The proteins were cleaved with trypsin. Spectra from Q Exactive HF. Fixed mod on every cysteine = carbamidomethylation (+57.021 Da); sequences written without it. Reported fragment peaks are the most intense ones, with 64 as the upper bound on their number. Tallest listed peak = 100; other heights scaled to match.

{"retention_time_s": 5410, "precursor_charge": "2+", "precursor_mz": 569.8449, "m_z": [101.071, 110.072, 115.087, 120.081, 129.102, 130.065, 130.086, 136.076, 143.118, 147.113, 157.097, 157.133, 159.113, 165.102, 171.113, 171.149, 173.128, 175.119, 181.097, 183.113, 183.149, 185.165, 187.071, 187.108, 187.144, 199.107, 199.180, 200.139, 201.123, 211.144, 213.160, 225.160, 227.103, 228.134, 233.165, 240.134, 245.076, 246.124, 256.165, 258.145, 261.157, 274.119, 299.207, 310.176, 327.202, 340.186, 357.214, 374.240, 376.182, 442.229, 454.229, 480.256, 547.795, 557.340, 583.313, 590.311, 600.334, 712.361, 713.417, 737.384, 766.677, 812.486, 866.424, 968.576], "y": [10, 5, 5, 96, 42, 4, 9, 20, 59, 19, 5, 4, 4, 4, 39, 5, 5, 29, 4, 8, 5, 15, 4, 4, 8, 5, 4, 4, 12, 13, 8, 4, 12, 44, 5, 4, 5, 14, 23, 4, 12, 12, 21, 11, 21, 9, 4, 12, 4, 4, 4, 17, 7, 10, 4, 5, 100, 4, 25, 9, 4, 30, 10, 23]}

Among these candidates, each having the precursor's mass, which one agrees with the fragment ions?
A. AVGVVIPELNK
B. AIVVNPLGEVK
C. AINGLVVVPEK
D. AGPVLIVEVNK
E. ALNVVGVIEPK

Candidate A.

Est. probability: 99%
Fragment matches:
129.102	y1-18
130.086	y1-17
143.118	a2
147.113	y1
157.097	internal VG
171.113	b2
183.149	internal IP-28
185.165	internal VI-28
199.107	internal PE-28
200.139	a3
211.144	internal IP
213.160	internal VI
227.103	internal PE
228.134	b3
256.165	internal VGV
261.157	y2
299.207	a4
327.202	b4
340.186	internal IPE
357.214	y6(2+)
374.240	y3
454.229	internal PELN
583.313	y5-17
600.334	y5
713.417	y6
812.486	y7
968.576	y9